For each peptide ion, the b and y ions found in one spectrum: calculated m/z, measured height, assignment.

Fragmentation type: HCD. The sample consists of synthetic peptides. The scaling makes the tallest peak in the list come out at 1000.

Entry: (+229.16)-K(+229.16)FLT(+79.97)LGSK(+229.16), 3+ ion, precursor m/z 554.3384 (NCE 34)
294.218	210 [b1²⁺]
367.752	510 [b2²⁺]
376.276	170 [y1]
424.294	1000 [b3²⁺]
463.308	170 [y2]
514.801	30 [b4²⁺]
520.329	830 [y3]
587.428	60 [b1]
599.854	40 [b6²⁺]
633.413	680 [y4]
847.581	40 [b3]

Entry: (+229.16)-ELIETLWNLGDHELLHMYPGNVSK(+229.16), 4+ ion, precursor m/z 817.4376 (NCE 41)
359.213	200 [b1]
376.276	480 [y1]
415.750	180 [y6²⁺]
463.308	920 [y2]
472.297	320 [b2]
497.282	50 [y7²⁺]
562.376	230 [y3]
585.381	380 [b3]
676.419	170 [y4]
714.424	490 [b4]
733.441	360 [y5]
744.416	40 [y11²⁺]
815.471	600 [b5]
825.938	180 [b12²⁺]
830.493	1000 [y6]
877.466	60 [y13²⁺]
890.459	620 [b13²⁺]
928.555	460 [b6]
947.001	510 [b14²⁺]
993.557	200 [y7]
1003.543	310 [b15²⁺]
1072.073	50 [b16²⁺]
1114.635	80 [b7]
1124.597	80 [y8]
1228.677	90 [b8]
1261.656	70 [y9]
1341.762	40 [b9]
1513.810	100 [b11]

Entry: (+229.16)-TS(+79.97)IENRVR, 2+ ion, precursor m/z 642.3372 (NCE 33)
175.119	1000 [y1]
274.187	270 [y2]
331.218	900 [b1]
430.288	180 [y3]
498.216	130 [b2]
544.331	830 [y4]
555.281	120 [b7²⁺]
673.374	240 [y5]
740.343	280 [b4]
786.458	300 [y6]
953.456	80 [y7]
1109.555	70 [b7]

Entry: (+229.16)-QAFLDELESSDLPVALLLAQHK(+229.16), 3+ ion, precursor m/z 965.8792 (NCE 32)
120.081	30 [F immonium]
257.171	70 [y2²⁺]
321.200	20 [y3²⁺]
356.719	130 [y4²⁺]
358.229	120 [b1]
376.276	580 [y1]
413.261	200 [y5²⁺]
429.266	110 [b2]
469.803	150 [y6²⁺]
513.335	800 [y2]
526.345	130 [y7²⁺]
561.863	160 [y8²⁺]
576.334	200 [b3]
641.393	540 [y3]
659.924	660 [y10²⁺]
689.418	290 [b4]
712.430	1000 [y4]
716.466	120 [y11²⁺]
773.980	30 [y12²⁺]
804.445	380 [b5]
817.496	30 [y13²⁺]
825.514	800 [y5]
861.012	50 [y14²⁺]
933.488	840 [b6]
938.598	470 [y6]
1046.572	580 [b7]
1051.682	350 [y7]
1122.720	360 [y8]
1175.615	440 [b8]
1221.788	150 [y9]
1260.681	30 [b21²⁺]
1262.647	130 [b9]
1318.841	910 [y10]
1349.679	50 [b10]
1431.925	40 [y11]
1464.706	680 [b11]
1546.952	40 [y12]
1577.790	850 [b12]
1773.911	30 [b14]
1844.948	30 [b15]

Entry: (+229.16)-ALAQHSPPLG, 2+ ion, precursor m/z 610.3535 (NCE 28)
286.176	120 [y3]
301.207	10 [b1]
375.727	20 [b5²⁺]
383.229	1000 [y4]
414.291	20 [b2]
419.243	100 [b6²⁺]
467.769	100 [b7²⁺]
470.261	80 [y5]
485.328	50 [b3]
572.837	100 [b9²⁺]
607.320	10 [y6]
613.387	100 [b4]
750.446	190 [b5]
837.478	580 [b6]

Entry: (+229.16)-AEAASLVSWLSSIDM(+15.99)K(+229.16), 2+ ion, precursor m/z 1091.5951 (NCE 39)
301.207	420 [b1]
376.276	464 [y1]
430.250	884 [b2]
501.287	725 [b3]
523.311	377 [y2]
572.324	797 [b4]
638.338	130 [y3]
656.344	14 [y9²⁺]
659.356	1000 [b5]
751.422	43 [y4]
772.440	812 [b6]
838.454	58 [y5]
871.509	753 [b7]
925.486	116 [y6]
958.541	406 [b8]
1038.570	58 [y7]
1144.620	58 [b9]
1224.650	29 [y8]
1257.704	101 [b10]
1311.682	58 [y9]
1344.736	43 [b11]
1410.750	29 [y10]
1431.768	14 [b12]
1659.879	58 [b14]

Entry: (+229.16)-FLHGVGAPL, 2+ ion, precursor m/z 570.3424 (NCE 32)
229.155	1000 [y2]
300.192	40 [y3]
342.705	290 [b4²⁺]
377.239	40 [b1]
392.239	80 [b5²⁺]
420.750	620 [b6²⁺]
456.269	260 [b7²⁺]
490.323	90 [b2]
504.795	10 [b8²⁺]
627.382	80 [b3]
684.403	70 [b4]
783.471	60 [b5]
840.493	130 [b6]
911.530	210 [b7]

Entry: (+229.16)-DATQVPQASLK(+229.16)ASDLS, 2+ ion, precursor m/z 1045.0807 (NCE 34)
345.197	290 [b1]
416.234	190 [b2]
517.282	270 [b3]
645.341	1000 [b4]
673.380	30 [y11²⁺]
744.409	690 [b5]
799.469	150 [b11²⁺]
834.988	70 [b12²⁺]
841.462	10 [b6]
849.488	110 [y6]
878.504	40 [b13²⁺]
936.017	340 [b14²⁺]
962.572	50 [y7]
969.520	40 [b7]
992.559	60 [b15²⁺]
1040.557	40 [b8]
1049.604	80 [y8]
1120.641	60 [y9]
1248.700	20 [y10]
1345.752	390 [y11]
1444.821	40 [y12]
1572.879	10 [y13]
1744.964	10 [y15]

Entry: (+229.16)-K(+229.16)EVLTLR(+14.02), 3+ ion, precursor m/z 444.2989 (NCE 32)
189.135	890 [y1]
294.218	180 [b1²⁺]
302.219	30 [y2]
358.739	550 [b2²⁺]
403.266	90 [y3]
408.273	330 [b3²⁺]
464.815	440 [b4²⁺]
515.339	1000 [b5²⁺]
516.350	300 [y4]
571.881	390 [b6²⁺]
615.419	180 [y5]
744.461	110 [y6]
928.623	10 [b4]
1029.671	20 [b5]

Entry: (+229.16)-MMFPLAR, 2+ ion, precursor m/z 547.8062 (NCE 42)
175.119	1000 [y1]
246.156	100 [y2]
359.240	20 [y3]
361.211	470 [b1]
456.293	210 [y4]
492.251	700 [b2]
603.361	70 [y5]
639.320	770 [b3]
734.402	90 [y6]
736.372	60 [b4]
849.456	60 [b5]

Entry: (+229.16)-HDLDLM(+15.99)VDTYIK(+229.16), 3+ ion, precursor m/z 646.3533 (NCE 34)
298.174	20 [b3²⁺]
355.687	540 [b4²⁺]
367.229	40 [b1]
376.276	740 [y1]
412.229	640 [b5²⁺]
482.256	110 [b2]
485.747	1000 [b6²⁺]
489.360	850 [y2]
535.281	80 [b7²⁺]
592.795	170 [b8²⁺]
595.340	80 [b3]
643.318	70 [b9²⁺]
652.423	410 [y3]
710.367	590 [b4]
753.471	310 [y4]
823.451	320 [b5]
868.498	290 [y5]
967.566	120 [y6]
970.487	160 [b6]
1069.555	30 [b7]
1184.582	20 [b8]

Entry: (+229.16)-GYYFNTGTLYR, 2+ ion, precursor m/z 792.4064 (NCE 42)
175.119	1000 [y1]
287.192	580 [b1]
338.182	180 [y2]
450.255	620 [b2]
451.266	200 [y3]
609.336	110 [y5]
613.318	680 [b3]
710.383	70 [y6]
760.387	350 [b4]
824.426	60 [y7]
874.430	250 [b5]
971.495	80 [y8]
975.477	50 [b6]
1032.499	90 [b7]
1133.547	40 [b8]
1134.558	80 [y9]

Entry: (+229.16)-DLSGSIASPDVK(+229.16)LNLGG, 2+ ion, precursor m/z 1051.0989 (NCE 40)
246.145	10 [y3]
345.197	1000 [b1]
458.281	340 [b2]
545.313	260 [b3]
602.335	220 [b4]
689.367	700 [b5]
802.451	330 [b6]
814.967	290 [b12²⁺]
830.530	160 [y6]
871.509	60 [b13²⁺]
873.488	380 [b7]
928.530	160 [b14²⁺]
929.598	200 [y7]
960.520	260 [b8]
985.072	30 [b15²⁺]
1044.625	10 [y8]
1141.678	140 [y9]
1172.600	230 [b10]
1228.710	60 [y10]
1271.668	40 [b11]
1299.747	60 [y11]
1556.885	20 [y14]

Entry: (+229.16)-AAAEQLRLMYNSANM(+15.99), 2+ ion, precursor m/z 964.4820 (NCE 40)
166.053	240 [y1]
280.096	140 [y2]
301.207	1000 [b1]
372.244	810 [b2]
443.282	630 [b3]
485.288	400 [b7²⁺]
541.830	90 [b8²⁺]
572.324	710 [b4]
607.350	170 [b9²⁺]
688.882	160 [b10²⁺]
700.383	890 [b5]
745.903	350 [b11²⁺]
789.419	300 [b12²⁺]
813.467	330 [b6]
824.938	210 [b13²⁺]
881.959	90 [b14²⁺]
969.568	60 [b7]